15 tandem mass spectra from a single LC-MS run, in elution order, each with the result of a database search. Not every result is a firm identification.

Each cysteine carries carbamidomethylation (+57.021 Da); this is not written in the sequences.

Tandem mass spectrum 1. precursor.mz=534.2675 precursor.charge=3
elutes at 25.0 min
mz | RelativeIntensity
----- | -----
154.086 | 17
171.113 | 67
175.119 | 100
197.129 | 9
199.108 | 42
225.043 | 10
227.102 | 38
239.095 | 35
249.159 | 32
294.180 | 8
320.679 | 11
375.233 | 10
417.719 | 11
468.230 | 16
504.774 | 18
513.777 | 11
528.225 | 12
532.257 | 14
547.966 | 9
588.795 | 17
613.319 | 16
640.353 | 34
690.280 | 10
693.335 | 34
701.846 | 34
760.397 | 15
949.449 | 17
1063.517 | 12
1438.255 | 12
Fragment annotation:
- 171.11: a2
- 175.12: y1
- 199.11: b2
- 227.10: PE internal
- 320.68: y5²⁺
- 375.23: y3
- 417.72: y7²⁺
- 468.23: y12³⁺
- 532.26: y9²⁺
- 588.80: y10²⁺
- 640.35: y5
- 693.34: y12-NH3²⁺
- 701.85: y12²⁺
- 760.40: y6-NH3
- 949.45: y8
- 1063.52: y9
Suggested sequence: TPPEINN(deam)GHHQSLR, 95%
Modified residues: deamidation on N7
Bonds covered: 8 of 13
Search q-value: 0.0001
Neutral mass: 1599.781 Da

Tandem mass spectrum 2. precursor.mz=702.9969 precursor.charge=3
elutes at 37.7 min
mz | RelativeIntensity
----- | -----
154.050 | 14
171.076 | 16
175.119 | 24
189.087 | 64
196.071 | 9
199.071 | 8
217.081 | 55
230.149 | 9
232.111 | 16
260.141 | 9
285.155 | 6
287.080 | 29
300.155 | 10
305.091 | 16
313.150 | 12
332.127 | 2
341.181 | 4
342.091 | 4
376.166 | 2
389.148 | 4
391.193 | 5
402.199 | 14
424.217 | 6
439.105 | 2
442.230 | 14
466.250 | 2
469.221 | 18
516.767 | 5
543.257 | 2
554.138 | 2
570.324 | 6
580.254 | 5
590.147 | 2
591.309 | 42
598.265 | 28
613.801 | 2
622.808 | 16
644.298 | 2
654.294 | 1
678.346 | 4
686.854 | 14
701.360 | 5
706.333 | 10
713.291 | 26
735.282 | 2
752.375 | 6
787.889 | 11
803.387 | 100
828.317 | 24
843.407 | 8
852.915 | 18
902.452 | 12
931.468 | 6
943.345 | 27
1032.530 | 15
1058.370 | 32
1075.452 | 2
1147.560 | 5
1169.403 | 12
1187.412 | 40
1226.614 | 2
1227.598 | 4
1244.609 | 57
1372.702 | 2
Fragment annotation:
- 175.12: y1
- 189.09: DT-CO internal
- 199.07: DT-H2O internal
- 217.08: DT internal
- 230.15: TK internal
- 260.14: MK internal
- 287.08: b3-H2O
- 300.16: VEA internal
- 305.09: b3
- 332.13: EAM internal
- 341.18: KPD internal
- 389.15: CVE internal
- 391.19: y3
- 402.20: y7²⁺
- 442.23: KPDT internal
- 466.25: y8²⁺
- 516.77: y9²⁺
- 591.31: y5
- 613.80: y11-H2O²⁺
- 622.81: y11²⁺
- 678.35: y12-NH3²⁺
- 686.85: y12²⁺
- 706.33: y6
- 735.28: b7
- 752.38: y13²⁺
- 787.89: y14²⁺
- 803.39: y7
- 843.41: y15-H2O²⁺
- 1032.53: y9
- 1075.45: b10
- 1147.56: y10
- 1244.61: y11
- 1372.70: y12
Suggested sequence: GSCVEAMKPDTKPDSLSER, 75%; else another sequence or form, 25%
Neutral mass: 2105.969 Da

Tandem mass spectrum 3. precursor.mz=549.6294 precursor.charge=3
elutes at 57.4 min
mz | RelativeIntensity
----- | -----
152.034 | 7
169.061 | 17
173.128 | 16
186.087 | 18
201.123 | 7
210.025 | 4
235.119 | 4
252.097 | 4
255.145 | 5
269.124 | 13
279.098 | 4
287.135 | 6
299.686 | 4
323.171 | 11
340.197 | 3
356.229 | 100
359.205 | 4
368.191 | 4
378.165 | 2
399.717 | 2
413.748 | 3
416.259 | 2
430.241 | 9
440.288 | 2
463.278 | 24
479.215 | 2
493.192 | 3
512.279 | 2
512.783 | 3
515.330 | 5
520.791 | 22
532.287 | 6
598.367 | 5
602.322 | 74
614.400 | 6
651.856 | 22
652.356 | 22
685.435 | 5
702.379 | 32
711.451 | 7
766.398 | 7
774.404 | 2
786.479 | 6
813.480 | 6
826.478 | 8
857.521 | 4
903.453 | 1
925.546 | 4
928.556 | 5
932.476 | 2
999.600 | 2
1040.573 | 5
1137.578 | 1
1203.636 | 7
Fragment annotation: no ion series assigned
Suggested sequence: unassigned
Neutral mass: 1645.866 Da

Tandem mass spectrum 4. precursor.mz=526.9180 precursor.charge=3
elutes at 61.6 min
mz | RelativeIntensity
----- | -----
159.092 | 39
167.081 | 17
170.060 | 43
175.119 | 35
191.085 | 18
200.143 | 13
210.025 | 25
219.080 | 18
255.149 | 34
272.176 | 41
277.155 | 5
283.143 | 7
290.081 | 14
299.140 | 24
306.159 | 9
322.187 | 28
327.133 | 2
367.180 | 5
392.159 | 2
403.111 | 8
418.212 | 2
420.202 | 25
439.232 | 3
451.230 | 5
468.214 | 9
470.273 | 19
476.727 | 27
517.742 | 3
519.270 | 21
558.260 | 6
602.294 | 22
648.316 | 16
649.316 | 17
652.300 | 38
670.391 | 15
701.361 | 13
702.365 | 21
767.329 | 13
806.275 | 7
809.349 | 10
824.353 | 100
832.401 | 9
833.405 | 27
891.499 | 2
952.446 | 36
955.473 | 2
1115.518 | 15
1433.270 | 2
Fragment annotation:
- 159.09: imm. W
- 175.12: y1
- 272.18: a2
- 277.16: IY internal
- 283.14: y4²⁺
- 299.14: YY-CO internal
- 322.19: y2
- 327.13: YY internal
- 451.23: y3
- 468.21: y8-NH3²⁺
- 476.73: y8²⁺
- 558.26: y9²⁺
- 652.30: y5
- 767.33: y6
- 824.35: y7
- 952.45: y8
- 1115.52: y9
Suggested sequence: WIYYKGDSNEFR picked at isotope +1, 99%
Modified residues: none
Bonds covered: 9 of 11
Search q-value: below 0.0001
Neutral mass: 1577.732 Da (M+1 peak)

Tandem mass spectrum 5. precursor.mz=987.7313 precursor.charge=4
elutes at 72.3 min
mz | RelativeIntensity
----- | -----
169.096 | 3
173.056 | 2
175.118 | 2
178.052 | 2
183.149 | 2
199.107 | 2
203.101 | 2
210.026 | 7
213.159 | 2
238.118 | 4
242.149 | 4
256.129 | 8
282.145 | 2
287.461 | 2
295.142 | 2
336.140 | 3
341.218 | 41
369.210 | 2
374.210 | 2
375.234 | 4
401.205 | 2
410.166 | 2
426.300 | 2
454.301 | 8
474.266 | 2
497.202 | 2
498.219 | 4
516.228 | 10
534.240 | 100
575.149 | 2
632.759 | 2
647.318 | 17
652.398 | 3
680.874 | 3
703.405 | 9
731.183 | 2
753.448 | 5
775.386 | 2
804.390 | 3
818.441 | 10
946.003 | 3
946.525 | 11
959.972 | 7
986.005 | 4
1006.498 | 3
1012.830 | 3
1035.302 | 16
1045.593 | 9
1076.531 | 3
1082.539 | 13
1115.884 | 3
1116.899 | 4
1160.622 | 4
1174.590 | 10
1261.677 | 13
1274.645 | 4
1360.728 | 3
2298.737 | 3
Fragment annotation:
- 173.06: b2
- 175.12: y1
- 238.12: SPA-H2O internal
- 256.13: SPA internal
- 375.23: y3
- 401.21: y7-NH3²⁺
- 410.17: b5-H2O
- 497.20: b6-H2O
- 680.87: y12²⁺
- 703.41: y6
- 818.44: y7
- 946.53: y8
- 959.97: y17²⁺
- 1045.59: y9
- 1115.88: y30³⁺
- 1160.62: y10
- 1261.68: y11
- 1274.65: y23²⁺
- 1360.73: y12
Suggested sequence: GDSPASSTPIYVSHKTDVEGPTNMDVTDVKDNTITVR picked at isotope +1, 90%
Modified residues: none
Bonds covered: 13 of 36
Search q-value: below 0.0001
Neutral mass: 3946.896 Da (M+1 peak)

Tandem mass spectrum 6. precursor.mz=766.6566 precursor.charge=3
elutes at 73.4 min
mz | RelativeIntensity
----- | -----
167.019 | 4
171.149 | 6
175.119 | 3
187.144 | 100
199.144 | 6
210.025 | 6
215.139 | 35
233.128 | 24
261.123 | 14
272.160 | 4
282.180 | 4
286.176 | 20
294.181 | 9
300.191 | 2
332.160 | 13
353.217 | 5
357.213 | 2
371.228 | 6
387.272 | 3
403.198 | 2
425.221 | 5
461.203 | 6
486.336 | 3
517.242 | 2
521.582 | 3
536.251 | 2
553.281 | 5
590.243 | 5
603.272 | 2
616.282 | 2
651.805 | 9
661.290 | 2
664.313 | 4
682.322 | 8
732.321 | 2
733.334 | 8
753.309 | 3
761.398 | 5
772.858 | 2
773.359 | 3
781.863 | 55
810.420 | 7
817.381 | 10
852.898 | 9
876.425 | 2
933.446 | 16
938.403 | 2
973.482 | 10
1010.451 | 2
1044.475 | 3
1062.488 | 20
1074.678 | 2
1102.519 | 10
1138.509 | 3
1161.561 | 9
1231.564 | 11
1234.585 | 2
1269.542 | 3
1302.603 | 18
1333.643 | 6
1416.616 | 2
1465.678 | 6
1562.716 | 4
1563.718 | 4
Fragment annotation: no ion series assigned
Suggested sequence: no reliable match
Neutral mass: 2296.948 Da

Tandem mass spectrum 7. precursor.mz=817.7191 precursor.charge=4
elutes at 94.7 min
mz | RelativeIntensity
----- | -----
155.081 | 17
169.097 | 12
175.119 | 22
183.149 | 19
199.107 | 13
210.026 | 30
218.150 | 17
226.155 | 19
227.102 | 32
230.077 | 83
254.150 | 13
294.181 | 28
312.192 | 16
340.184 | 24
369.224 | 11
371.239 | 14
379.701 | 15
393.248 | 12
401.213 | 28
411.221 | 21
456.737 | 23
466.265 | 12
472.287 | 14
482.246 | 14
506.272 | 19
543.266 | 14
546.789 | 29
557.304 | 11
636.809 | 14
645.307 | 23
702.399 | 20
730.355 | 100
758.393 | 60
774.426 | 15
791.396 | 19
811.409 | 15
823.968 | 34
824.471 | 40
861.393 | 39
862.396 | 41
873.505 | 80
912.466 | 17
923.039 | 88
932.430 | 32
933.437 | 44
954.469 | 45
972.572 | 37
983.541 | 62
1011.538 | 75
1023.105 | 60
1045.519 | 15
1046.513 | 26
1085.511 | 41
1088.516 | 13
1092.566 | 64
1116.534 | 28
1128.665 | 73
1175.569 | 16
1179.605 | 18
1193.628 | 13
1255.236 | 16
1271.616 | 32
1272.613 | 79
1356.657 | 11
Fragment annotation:
- 175.12: y1
- 254.15: PGV internal
- 294.18: PLT-H2O internal
- 312.19: PLT internal
- 371.24: y3
- 379.70: b6²⁺
- 456.74: b8²⁺
- 482.25: b4
- 506.27: b9²⁺
- 557.30: y5
- 645.31: b5
- 702.40: b13-H2O²⁺
- 758.39: b6
- 774.43: y15²⁺
- 823.97: y16²⁺
- 824.47: y8
- 873.51: y17²⁺
- 912.47: b8
- 923.04: y18²⁺
- 972.57: y19²⁺
- 983.54: a9
- 1011.54: b9
- 1023.11: y20²⁺
- 1179.61: y12
Suggested sequence: TRSHYIPGVPLTVVVVVRLPNGSPAVGEPVR picked at isotope +2, 99%
Modified residues: none
Bonds covered: 16 of 30
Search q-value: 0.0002
Neutral mass: 3266.847 Da (M+2 peak)

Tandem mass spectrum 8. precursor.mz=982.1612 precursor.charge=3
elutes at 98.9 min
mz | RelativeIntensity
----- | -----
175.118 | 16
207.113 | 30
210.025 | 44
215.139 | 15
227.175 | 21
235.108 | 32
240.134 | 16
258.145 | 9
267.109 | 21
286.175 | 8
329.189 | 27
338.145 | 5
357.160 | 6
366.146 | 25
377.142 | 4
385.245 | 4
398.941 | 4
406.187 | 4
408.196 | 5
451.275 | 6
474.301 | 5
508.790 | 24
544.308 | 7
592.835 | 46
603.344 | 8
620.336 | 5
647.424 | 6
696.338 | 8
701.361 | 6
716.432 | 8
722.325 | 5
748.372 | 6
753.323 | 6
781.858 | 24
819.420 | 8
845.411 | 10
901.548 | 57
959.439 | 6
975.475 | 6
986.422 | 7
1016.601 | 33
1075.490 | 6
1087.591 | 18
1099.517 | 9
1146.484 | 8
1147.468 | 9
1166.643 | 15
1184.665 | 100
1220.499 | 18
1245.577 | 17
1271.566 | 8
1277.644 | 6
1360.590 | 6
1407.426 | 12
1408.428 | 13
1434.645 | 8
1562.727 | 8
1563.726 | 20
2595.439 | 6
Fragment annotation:
- 175.12: y1
- 207.11: a2
- 215.14: LT internal
- 235.11: b2
- 240.13: EK-H2O internal
- 258.15: EK internal
- 366.15: b3
- 408.20: MYI internal
- 451.28: y8²⁺
- 474.30: y4
- 508.79: y9²⁺
- 544.31: y10²⁺
- 592.84: y11²⁺
- 603.34: y5
- 716.43: y6
- 753.32: b6-H2O
- 901.55: y8
- 975.48: p-H2O³⁺
- 1087.59: y10
- 1166.64: y11-H2O
- 1184.67: y11
- 1271.57: b10
Suggested sequence: SFMYIEKDQECLTIPAN(deam)GKIESVLR picked at isotope +2, 90%
Modified residues: deamidation on N17
Bonds covered: 11 of 24
Neutral mass: 2943.462 Da (M+2 peak)

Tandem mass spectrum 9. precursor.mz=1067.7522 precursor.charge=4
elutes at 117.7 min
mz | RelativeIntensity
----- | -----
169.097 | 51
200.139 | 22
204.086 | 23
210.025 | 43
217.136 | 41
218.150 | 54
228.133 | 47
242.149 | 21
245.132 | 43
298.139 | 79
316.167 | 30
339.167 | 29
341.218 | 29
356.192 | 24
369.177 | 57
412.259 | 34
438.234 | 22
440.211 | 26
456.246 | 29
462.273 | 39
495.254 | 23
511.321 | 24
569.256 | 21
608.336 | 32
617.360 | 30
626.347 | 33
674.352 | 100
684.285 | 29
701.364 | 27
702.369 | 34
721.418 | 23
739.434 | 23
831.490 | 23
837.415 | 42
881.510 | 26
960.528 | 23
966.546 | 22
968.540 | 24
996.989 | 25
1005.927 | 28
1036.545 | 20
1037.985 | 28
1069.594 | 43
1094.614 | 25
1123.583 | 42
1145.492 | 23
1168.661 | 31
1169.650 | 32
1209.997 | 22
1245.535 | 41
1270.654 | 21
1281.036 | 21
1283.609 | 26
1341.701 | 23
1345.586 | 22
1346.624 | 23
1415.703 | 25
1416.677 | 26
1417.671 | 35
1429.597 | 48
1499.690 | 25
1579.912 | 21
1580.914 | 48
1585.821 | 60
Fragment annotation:
- 200.14: y2-H2O
- 218.15: y2
- 316.17: LMA internal
- 341.22: b4
- 356.19: QVQ internal
- 438.23: b5-H2O
- 456.25: b5
- 462.27: y4
- 495.25: b6-H2O
- 608.34: b7-H2O
- 626.35: b7
- 674.35: y6
- 721.42: b8-H2O
- 739.43: b8
- 837.42: y7
- 1005.93: y17²⁺
- 1036.55: y9
- 1094.61: b11
- 1123.58: y10
- 1283.61: y11
- 1499.69: y13
Suggested sequence: GLIGDGLIQVQVQAP(ox)AEAAEDYCTSYTDCSAKYPDLMAK picked at isotope +3, 90%
Modified residues: oxidation on P15
Bonds covered: 14 of 38
Neutral mass: 4266.980 Da (M+3 peak)

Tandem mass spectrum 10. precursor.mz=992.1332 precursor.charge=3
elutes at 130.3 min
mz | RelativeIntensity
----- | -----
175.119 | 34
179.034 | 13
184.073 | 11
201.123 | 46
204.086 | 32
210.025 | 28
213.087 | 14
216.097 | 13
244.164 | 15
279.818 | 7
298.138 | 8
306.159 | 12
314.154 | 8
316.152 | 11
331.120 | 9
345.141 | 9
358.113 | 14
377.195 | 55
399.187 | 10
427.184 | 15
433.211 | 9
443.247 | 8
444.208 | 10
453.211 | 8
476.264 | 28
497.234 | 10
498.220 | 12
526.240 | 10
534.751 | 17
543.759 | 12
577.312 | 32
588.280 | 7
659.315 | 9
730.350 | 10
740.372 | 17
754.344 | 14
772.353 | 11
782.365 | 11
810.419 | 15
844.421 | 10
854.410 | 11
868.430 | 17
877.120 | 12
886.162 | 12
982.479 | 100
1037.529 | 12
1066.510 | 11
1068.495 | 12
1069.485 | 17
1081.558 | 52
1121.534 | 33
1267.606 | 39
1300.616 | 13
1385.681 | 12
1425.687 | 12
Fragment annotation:
- 175.12: y1
- 201.12: TV internal
- 216.10: b2
- 298.14: SEV-H2O internal
- 306.16: y2
- 316.15: SEV internal
- 345.14: b3
- 377.20: y3
- 427.18: b4-NH3
- 444.21: b4
- 476.26: y4
- 497.23: b5-H2O
- 498.22: b5-NH3
- 577.31: y5
- 740.37: y6
- 754.34: b7-H2O
- 772.35: b7
- 868.43: y7
- 982.48: y8
- 1068.50: b10-H2O
- 1069.49: b10-NH3
- 1267.61: y11
- 1425.69: y13
Suggested sequence: QSEVAQEVNTM(ox)VSESADAVNQYTVAMR picked at isotope +1, 90%
Modified residues: oxidation on M11
Bonds covered: 14 of 26
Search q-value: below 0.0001
Neutral mass: 2973.378 Da (M+1 peak)

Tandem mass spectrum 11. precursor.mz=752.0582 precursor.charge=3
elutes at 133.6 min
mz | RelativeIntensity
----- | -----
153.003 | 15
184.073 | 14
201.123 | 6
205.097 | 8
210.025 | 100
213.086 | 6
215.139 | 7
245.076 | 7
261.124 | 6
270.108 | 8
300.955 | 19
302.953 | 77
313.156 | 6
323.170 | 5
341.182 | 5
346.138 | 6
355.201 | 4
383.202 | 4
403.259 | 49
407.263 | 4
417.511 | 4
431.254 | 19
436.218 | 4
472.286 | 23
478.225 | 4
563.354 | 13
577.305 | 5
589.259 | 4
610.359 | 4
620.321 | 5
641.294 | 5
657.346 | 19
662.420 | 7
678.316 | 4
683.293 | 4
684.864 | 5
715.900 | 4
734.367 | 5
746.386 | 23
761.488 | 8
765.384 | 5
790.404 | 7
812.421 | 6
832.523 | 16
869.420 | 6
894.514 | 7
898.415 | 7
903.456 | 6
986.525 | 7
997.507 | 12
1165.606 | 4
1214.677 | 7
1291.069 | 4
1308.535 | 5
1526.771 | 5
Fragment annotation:
- 261.12: b2
- 407.26: y3
- 563.35: y5
- 662.42: y6
- 715.90: y14²⁺
- 761.49: y7
- 832.52: y8
- 1308.54: b13
Suggested sequence: YPSFGEAASEPDGLAVVGVFLK picked at isotope +1, 90%
Modified residues: none
Bonds covered: 8 of 21
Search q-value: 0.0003
Neutral mass: 2253.153 Da (M+1 peak)

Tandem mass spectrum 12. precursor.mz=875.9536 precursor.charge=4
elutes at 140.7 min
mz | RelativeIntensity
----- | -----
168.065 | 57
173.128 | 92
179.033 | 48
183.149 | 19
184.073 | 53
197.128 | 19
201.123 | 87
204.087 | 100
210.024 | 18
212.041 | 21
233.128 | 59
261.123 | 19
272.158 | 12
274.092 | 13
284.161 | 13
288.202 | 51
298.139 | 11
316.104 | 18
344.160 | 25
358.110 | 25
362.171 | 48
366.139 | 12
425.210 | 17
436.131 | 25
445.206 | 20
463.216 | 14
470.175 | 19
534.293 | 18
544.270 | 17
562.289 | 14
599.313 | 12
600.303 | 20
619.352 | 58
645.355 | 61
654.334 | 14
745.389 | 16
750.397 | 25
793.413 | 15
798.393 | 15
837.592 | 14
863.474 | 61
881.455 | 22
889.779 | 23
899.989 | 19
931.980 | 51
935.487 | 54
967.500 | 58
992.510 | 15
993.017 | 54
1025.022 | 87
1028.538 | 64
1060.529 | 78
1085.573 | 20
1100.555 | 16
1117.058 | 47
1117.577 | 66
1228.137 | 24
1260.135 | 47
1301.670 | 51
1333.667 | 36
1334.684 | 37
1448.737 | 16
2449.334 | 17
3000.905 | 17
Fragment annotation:
- 173.13: a2
- 201.12: b2
- 272.16: b3
- 288.20: y2
- 344.16: PYT-H2O internal
- 362.17: PYT internal
- 463.22: PYTT internal
- 645.36: y5
- 881.46: y15²⁺
- 931.98: y16²⁺
- 967.50: y17²⁺
- 993.02: y18-CH4SO²⁺
- 1025.02: y18²⁺
- 1028.54: y19-CH4SO²⁺
- 1060.53: y19²⁺
- 1117.06: y20²⁺
- 1228.14: y23-CH4SO²⁺
- 1260.14: y23²⁺
- 1301.67: y24-CH4SO²⁺
- 1333.67: y24²⁺
Suggested sequence: SLAPYTTVFGTQLADATATVRAEVM(ox)KDVEELR picked at isotope +2, 90%
Modified residues: oxidation on M25
Bonds covered: 12 of 31
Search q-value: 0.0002
Neutral mass: 3499.785 Da (M+2 peak)

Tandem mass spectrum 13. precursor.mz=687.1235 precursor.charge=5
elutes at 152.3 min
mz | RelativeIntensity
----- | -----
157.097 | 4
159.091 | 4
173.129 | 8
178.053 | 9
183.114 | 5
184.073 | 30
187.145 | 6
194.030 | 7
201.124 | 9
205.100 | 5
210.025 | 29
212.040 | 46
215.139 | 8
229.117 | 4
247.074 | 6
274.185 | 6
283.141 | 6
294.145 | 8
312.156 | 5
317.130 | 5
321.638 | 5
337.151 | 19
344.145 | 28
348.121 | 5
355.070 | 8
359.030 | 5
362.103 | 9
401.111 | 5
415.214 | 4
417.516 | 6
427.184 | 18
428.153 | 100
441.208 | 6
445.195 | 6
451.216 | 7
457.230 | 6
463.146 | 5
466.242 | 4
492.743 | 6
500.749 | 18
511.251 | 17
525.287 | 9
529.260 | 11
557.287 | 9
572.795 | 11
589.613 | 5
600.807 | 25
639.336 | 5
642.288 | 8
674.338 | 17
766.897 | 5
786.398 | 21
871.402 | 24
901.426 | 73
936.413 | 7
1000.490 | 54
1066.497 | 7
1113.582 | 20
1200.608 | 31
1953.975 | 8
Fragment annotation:
- 173.13: TV-CO internal
- 183.11: TV-H2O internal
- 187.15: TI-CO internal
- 201.12: TV internal
- 215.14: TI internal
- 229.12: VE internal
- 247.07: MD internal
- 274.19: y2
- 312.16: b3-NH3
- 344.15: LDD internal
- 348.12: TMD internal
- 362.10: MDD internal
- 415.21: SIVD internal
- 445.20: DDLT internal
- 451.22: y7²⁺
- 457.23: ILDD internal
- 463.15: TMDD internal
- 500.75: y8²⁺
- 511.25: b5-H2O
- 525.29: y4
- 529.26: b5
- 557.29: y9²⁺
- 600.81: y10²⁺
- 639.34: y5
- 642.29: b6-H2O
- 674.34: y11²⁺
- 786.40: y6
- 871.40: b8-H2O
- 901.43: y7
- 936.41: y15²⁺
- 1000.49: y8
- 1113.58: y9
- 1200.61: y10
Suggested sequence: QTVEAMQTILDDLTMDDYFSIVDFNHNVR picked at isotope +1, 90%
Modified residues: none
Bonds covered: 11 of 28
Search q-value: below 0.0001
Neutral mass: 3430.581 Da (M+1 peak)

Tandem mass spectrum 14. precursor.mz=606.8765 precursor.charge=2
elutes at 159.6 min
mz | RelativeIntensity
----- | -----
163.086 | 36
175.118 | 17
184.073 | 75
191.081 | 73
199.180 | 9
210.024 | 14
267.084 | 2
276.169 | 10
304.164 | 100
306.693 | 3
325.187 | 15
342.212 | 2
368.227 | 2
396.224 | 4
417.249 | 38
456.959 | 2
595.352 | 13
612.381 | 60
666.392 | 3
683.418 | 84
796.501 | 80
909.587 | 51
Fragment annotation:
- 163.09: a1
- 175.12: y1
- 191.08: b1
- 276.17: a2
- 304.16: b2
- 306.69: y5²⁺
- 325.19: PNI internal
- 342.21: y6²⁺
- 396.22: LAPN internal
- 417.25: b3
- 595.35: y5-NH3
- 612.38: y5
- 666.39: y6-NH3
- 683.42: y6
- 796.50: y7
- 909.59: y8
Suggested sequence: (carb)-FILLAPNILR, 90%
Modified residues: carbamylation on the N-terminus
Bonds covered: 6 of 9
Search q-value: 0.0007
Neutral mass: 1211.738 Da

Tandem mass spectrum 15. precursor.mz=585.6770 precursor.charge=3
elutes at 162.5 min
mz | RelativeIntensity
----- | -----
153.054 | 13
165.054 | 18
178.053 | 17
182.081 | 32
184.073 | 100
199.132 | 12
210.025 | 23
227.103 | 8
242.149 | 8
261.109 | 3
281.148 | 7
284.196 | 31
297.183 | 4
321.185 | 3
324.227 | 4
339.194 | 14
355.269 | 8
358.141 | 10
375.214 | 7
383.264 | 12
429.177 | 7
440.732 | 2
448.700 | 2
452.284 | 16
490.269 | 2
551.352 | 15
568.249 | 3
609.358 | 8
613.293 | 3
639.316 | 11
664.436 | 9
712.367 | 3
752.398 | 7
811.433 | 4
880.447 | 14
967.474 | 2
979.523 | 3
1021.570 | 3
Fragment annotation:
- 182.08: y1
- 281.15: y2
- 284.20: b3
- 324.23: PLL internal
- 355.27: a4
- 358.14: PEM internal
- 383.26: b4
- 429.18: PEMA internal
- 452.28: PLLQ internal
- 551.35: PLLQV internal
- 609.36: b6
- 639.32: PEMAPL internal
- 664.44: PLLQVL internal
- 811.43: b8
- 1021.57: b10
Suggested sequence: LAVVPEMAPLLQVLVY, 90%
Modified residues: none
Bonds covered: 7 of 15
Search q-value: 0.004
Neutral mass: 1754.009 Da
Termini: one end was not made by the enzyme

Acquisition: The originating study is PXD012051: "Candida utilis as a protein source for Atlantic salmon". The sample was sourced from Salmo salar. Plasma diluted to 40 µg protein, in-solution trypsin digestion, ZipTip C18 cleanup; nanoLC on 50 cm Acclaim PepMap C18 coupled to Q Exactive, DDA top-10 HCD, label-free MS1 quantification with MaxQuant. Sample conditions: material: blood plasma. Enzyme: trypsin. Instrument for these spectra: Q Exactive.